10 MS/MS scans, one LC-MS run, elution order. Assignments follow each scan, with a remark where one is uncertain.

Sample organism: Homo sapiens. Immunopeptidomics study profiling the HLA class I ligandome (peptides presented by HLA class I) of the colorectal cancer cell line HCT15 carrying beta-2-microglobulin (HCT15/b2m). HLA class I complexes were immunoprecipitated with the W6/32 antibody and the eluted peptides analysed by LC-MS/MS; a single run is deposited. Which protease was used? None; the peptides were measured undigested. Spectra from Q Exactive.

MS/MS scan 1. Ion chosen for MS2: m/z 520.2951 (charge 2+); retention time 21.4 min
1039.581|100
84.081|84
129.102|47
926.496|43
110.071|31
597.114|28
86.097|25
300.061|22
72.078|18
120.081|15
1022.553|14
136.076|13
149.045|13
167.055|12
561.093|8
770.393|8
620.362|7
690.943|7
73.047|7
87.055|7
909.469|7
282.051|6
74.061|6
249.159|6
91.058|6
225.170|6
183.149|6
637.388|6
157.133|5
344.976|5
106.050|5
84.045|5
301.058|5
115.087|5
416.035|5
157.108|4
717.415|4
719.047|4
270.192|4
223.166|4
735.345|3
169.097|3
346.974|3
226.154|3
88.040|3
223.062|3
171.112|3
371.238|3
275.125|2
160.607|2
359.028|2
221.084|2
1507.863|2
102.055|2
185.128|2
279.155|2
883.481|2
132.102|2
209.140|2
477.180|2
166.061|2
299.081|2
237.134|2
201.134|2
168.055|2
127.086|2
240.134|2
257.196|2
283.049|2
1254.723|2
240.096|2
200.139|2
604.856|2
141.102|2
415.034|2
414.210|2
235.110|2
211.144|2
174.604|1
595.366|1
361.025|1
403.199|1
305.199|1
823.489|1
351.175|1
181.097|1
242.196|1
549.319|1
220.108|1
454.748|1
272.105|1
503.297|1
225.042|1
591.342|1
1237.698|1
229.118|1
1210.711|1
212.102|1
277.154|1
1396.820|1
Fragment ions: -
Assignment: no peptide assigned

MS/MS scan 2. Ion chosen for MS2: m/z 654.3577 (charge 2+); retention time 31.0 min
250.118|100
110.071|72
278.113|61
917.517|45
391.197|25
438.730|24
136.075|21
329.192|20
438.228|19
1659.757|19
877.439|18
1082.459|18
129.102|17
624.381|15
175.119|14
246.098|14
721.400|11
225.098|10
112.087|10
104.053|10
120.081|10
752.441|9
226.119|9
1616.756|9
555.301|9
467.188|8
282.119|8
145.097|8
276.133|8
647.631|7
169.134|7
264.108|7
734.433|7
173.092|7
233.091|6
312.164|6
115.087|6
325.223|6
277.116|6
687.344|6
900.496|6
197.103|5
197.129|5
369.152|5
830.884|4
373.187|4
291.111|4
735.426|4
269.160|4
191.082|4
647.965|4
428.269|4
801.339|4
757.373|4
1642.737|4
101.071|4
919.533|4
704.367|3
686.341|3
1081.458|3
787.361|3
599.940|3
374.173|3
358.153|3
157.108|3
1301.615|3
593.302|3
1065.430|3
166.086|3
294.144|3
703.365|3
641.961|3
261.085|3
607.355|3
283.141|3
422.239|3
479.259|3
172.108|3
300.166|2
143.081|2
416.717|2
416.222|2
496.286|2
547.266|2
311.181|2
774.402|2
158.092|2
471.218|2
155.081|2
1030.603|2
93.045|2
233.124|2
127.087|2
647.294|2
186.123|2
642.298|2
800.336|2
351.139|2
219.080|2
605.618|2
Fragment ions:
m/z 166.086: y1 +F
m/z 294.144: y2 +Q
m/z 422.239: y3 +K
m/z 479.259: y4 +G
m/z 593.302: y5 +N
m/z 721.400: y6 +K
m/z 917.517: y8 +PV
m/z 1030.603: y9 +I
m/z 278.113: b2 +NY
m/z 391.197: b3 +I
m/z 276.133: y2-H2O
m/z 277.116: y2-NH3
m/z 704.367: y6-NH3
m/z 900.496: y8-NH3
m/z 261.085: b2-NH3
m/z 373.187: b3-H2O
m/z 374.173: b3-NH3
m/z 471.218: b4-NH3
m/z 250.118: a2
m/z 300.166: internal KNG
m/z 325.223: internal PVK
m/z 496.286: internal PVKNG
m/z 624.381: internal PVKNGK
m/z 101.071: immonium Q
m/z 120.081: immonium F
m/z 136.075: immonium Y
Assignment: NYIPVKNGKQF - confident

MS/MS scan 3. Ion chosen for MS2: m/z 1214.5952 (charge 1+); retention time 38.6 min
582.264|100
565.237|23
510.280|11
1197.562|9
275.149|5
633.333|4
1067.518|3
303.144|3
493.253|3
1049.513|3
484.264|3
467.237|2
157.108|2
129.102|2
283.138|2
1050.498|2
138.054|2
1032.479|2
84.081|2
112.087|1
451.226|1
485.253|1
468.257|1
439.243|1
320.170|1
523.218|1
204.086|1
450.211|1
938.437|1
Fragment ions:
m/z 633.333: y6
m/z 320.170: b2 +RY
m/z 467.237: b3 +F
m/z 582.264: b4 +D
m/z 1049.513: b9
m/z 1032.479: b9-NH3
m/z 439.243: a3
m/z 1197.562: prec-NH3
m/z 283.138: internal PAN
m/z 468.257: internal PANGK
m/z 523.218: internal YFDP
m/z 84.081: immonium K-NH3
m/z 112.087: immonium R-NH3
Assignment: RYFDPANGKF - probable

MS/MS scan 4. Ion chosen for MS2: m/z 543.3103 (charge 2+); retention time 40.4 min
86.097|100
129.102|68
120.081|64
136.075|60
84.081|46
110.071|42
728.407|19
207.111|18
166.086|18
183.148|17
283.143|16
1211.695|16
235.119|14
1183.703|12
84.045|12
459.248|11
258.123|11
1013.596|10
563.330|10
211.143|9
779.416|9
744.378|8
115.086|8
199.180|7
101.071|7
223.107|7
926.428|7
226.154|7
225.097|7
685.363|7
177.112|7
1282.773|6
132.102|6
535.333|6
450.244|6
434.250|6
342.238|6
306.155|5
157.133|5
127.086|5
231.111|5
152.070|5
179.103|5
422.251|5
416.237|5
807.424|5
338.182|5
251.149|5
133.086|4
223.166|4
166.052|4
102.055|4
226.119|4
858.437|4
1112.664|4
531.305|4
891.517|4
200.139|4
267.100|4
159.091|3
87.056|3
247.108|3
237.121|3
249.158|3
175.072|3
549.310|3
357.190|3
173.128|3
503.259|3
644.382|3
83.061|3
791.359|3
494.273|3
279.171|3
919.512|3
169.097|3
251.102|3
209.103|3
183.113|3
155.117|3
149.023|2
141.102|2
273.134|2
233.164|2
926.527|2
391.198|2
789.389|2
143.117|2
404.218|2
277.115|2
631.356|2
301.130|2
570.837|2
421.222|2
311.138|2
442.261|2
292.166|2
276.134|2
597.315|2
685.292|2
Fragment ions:
m/z 132.102: y1 +I
m/z 342.238: y3 +PI
m/z 311.138: b2 +FY
m/z 744.378: b6
m/z 421.222: b7++ +P
m/z 283.143: a2
m/z 306.155: internal PHA
m/z 434.250: internal KPHA
m/z 84.081: immonium K-NH3
m/z 86.097: immonium L/I
m/z 110.071: immonium H
m/z 120.081: immonium F
m/z 136.075: immonium Y
Assignment: FYKPHAPII - possible

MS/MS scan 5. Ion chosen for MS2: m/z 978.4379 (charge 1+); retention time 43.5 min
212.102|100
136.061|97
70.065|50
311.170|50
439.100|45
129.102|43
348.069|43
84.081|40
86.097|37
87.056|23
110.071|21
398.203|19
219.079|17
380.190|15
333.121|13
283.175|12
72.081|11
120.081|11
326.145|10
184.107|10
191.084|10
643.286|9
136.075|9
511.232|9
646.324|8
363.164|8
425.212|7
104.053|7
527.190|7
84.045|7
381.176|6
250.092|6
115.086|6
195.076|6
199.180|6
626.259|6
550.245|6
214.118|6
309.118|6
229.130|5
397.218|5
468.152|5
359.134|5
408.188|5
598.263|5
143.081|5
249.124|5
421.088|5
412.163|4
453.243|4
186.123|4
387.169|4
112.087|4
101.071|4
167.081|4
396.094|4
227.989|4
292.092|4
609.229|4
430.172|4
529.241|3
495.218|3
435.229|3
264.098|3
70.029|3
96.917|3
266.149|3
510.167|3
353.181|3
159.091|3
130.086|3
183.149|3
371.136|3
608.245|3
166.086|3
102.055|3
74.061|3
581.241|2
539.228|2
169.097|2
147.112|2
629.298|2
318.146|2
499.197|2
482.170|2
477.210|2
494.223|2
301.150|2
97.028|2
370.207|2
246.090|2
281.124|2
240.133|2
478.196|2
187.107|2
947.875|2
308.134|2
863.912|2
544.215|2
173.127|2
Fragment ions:
m/z 249.124: y2 +MV
m/z 435.229: y4 +VS
m/z 646.324: y6 +PN
m/z 219.079: b2 +SM
m/z 333.121: b3 +N
m/z 430.172: b4 +P
m/z 544.215: b5 +N
m/z 643.286: b6 +V
m/z 318.146: y3-H2O
m/z 629.298: y6-NH3
m/z 412.163: b4-H2O
m/z 527.190: b5-NH3
m/z 626.259: b6-NH3
m/z 191.084: a2
m/z 70.065: immonium P
m/z 72.081: immonium V
m/z 87.056: immonium N
m/z 104.053: immonium M
Assignment: SMNPNVSMV - confident

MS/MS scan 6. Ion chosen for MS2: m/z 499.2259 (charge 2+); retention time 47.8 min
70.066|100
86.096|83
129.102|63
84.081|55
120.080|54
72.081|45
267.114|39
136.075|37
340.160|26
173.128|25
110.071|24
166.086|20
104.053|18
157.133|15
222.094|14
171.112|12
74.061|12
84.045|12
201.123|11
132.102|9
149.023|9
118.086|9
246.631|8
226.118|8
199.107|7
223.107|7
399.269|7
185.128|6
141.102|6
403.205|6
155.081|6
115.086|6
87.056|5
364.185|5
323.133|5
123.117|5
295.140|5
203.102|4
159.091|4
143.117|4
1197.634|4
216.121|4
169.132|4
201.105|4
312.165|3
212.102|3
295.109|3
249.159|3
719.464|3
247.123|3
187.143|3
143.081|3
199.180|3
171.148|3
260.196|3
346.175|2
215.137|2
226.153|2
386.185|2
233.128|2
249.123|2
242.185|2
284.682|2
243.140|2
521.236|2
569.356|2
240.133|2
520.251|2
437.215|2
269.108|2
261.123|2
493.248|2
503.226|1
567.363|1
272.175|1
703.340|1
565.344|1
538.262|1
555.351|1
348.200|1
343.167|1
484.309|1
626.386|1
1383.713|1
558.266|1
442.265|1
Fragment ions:
m/z 166.086: y1 +F
m/z 364.185: y3 +PT
m/z 703.340: y7
m/z 295.109: b2 +MY
m/z 249.123: y2-H2O
m/z 346.175: y3-H2O
m/z 267.114: a2
m/z 226.118: internal PGA
m/z 340.160: internal PGAN
m/z 437.215: internal PGANP
m/z 538.262: internal PGANPT
m/z 70.066: immonium P
m/z 74.061: immonium T
m/z 87.056: immonium N
m/z 104.053: immonium M
m/z 120.080: immonium F
m/z 136.075: immonium Y
Assignment: MYPGANPTF - possible

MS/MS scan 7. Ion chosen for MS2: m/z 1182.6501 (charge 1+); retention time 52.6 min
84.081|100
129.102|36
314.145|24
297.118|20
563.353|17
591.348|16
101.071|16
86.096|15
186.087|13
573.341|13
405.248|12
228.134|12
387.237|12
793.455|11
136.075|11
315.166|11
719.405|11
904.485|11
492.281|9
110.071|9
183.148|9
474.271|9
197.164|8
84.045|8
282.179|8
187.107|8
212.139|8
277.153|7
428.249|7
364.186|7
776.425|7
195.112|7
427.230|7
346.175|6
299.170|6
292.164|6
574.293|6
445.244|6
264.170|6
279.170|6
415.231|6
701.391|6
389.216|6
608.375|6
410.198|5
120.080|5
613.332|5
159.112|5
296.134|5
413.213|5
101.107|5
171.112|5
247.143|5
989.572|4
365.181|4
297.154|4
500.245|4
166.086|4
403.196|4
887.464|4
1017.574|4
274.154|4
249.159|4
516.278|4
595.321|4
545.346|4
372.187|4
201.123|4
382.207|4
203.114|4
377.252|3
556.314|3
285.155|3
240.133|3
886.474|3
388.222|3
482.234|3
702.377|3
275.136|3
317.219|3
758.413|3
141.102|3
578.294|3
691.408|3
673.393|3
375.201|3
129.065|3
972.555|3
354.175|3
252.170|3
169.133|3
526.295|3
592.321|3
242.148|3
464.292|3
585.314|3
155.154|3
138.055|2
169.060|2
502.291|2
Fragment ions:
m/z 166.086: y1 +F
m/z 279.170: y2 +L
m/z 292.164: b2 +KY
m/z 405.248: b3 +L
m/z 492.281: b4 +S
m/z 591.348: b5 +V
m/z 719.405: b6 +Q
m/z 776.425: b7 +G
m/z 904.485: b8 +Q
m/z 1017.574: b9 +L
m/z 389.216: y3-H2O
m/z 573.341: b5-H2O
m/z 701.391: b6-H2O
m/z 702.377: b6-NH3
m/z 758.413: b7-H2O
m/z 886.474: b8-H2O
m/z 887.464: b8-NH3
m/z 101.107: a1
m/z 264.170: a2
m/z 377.252: a3
m/z 563.353: a5
m/z 691.408: a6
m/z 989.572: a9
m/z 285.155: internal VQG
m/z 297.154: internal SVQ-H2O
m/z 299.170: internal GQL
m/z 314.145: internal QGQ
m/z 315.166: internal SVQ
m/z 346.175: internal YLS-H2O
m/z 364.186: internal YLS
m/z 372.187: internal SVQG
m/z 413.213: internal VQGQ
m/z 427.230: internal QGQL
m/z 428.249: internal LSVQ
m/z 84.045: immonium Q-NH3
m/z 84.081: immonium K-NH3
m/z 86.096: immonium L/I
m/z 101.071: immonium Q
m/z 120.080: immonium F
m/z 136.075: immonium Y
Assignment: KYLSVQGQLF - confident

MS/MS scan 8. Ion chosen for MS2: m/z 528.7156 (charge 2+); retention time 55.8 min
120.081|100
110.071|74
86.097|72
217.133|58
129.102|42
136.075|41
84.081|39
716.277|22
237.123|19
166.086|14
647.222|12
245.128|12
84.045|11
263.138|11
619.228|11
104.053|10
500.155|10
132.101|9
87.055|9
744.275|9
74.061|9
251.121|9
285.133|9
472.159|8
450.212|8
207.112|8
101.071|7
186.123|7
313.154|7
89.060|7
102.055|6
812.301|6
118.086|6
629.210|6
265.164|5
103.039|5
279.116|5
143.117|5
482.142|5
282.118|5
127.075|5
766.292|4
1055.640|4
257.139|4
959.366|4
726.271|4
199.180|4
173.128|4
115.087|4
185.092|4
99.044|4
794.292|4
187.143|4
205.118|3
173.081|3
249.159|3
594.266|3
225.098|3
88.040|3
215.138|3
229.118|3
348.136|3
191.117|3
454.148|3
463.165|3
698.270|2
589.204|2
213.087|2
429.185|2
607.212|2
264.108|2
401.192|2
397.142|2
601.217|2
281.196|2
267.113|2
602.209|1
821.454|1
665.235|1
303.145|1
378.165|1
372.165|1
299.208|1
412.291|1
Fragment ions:
m/z 166.086: y1 +F
m/z 313.154: y2 +F
m/z 450.212: y3 +H
m/z 594.266: y5 +GS
m/z 812.301: y7 +CD
m/z 959.366: y8 +F
m/z 245.128: b2 +PF
m/z 348.136: b3 +C
m/z 463.165: b4 +D
m/z 607.212: b6 +GS
m/z 744.275: b7 +H
m/z 794.292: y7-H2O
m/z 589.204: b6-H2O
m/z 726.271: b7-H2O
m/z 217.133: a2
m/z 716.277: a7
m/z 264.108: internal GSH-H2O
m/z 282.118: internal GSH
m/z 372.165: internal SHF
m/z 429.185: internal GSHF
m/z 88.040: immonium D
m/z 110.071: immonium H
m/z 120.081: immonium F
Assignment: PFCDGSHFF - confident

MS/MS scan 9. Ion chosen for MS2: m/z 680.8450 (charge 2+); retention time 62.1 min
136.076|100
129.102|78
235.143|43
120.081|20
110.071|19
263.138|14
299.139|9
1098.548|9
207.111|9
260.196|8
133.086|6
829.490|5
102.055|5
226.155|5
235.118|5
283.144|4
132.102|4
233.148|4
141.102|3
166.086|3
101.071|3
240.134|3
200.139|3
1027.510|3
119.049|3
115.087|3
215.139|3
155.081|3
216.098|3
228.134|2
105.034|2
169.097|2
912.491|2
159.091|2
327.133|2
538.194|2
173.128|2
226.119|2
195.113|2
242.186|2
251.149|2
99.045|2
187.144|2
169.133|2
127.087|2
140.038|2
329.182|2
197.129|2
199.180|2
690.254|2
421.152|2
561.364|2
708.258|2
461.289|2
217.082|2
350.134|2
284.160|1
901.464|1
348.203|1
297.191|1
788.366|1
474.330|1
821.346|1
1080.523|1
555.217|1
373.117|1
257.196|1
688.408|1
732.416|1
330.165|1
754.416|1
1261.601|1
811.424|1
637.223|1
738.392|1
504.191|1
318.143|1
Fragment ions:
m/z 132.102: y1 +L
m/z 260.196: y2 +K
m/z 474.330: y4 +TI
m/z 561.364: y5 +S
m/z 811.424: y7 +CF
m/z 912.491: y8 +T
m/z 1027.510: y9 +D
m/z 1098.548: y10 +A
m/z 1261.601: y11 +Y
m/z 263.138: b2 +VY
m/z 242.186: y2-H2O
m/z 1080.523: y10-H2O
m/z 235.143: a2
m/z 187.144: internal TI-CO
m/z 197.129: internal TI-H2O
m/z 215.139: internal TI
m/z 217.082: internal DT
m/z 350.134: internal YAD
m/z 120.081: immonium F
m/z 136.076: immonium Y
Assignment: VYADTCFSTIKL - confident

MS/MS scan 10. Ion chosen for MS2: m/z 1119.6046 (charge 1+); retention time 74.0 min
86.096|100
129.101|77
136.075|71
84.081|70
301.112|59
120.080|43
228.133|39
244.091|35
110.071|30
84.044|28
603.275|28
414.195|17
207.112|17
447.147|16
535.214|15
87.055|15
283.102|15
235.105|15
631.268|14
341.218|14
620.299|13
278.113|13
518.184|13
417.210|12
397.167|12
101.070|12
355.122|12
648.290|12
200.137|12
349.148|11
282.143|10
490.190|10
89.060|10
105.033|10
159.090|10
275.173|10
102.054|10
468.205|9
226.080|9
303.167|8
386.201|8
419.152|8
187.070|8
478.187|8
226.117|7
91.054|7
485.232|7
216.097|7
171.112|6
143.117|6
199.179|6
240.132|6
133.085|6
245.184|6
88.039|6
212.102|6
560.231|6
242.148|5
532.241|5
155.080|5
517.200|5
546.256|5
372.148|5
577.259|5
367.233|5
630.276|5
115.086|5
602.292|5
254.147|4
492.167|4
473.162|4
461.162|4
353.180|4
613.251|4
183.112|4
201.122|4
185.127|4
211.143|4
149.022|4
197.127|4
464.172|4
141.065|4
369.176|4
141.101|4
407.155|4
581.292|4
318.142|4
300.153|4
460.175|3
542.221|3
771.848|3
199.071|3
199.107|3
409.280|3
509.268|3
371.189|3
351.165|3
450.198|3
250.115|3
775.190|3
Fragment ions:
m/z 245.184: y2 +LL
m/z 235.105: b2 +AY
m/z 349.148: b3 +N
m/z 478.187: b4 +E
m/z 535.214: b5 +G
m/z 648.290: b6 +I
m/z 341.218: y3-H2O
m/z 517.200: b5-H2O
m/z 518.184: b5-NH3
m/z 630.276: b6-H2O
m/z 631.268: b6-NH3
m/z 207.112: a2
m/z 450.198: a4
m/z 620.299: a6
m/z 282.143: internal EGI-H2O
m/z 283.102: internal NEG-H2O
m/z 300.153: internal EGI
m/z 301.112: internal NEG
m/z 407.155: internal YNE
m/z 414.195: internal NEGI
m/z 464.172: internal YNEG
m/z 84.044: immonium E-H2O
m/z 86.096: immonium L/I
m/z 87.055: immonium N
m/z 102.054: immonium E
m/z 136.075: immonium Y
Assignment: AYNEGIINLL - confident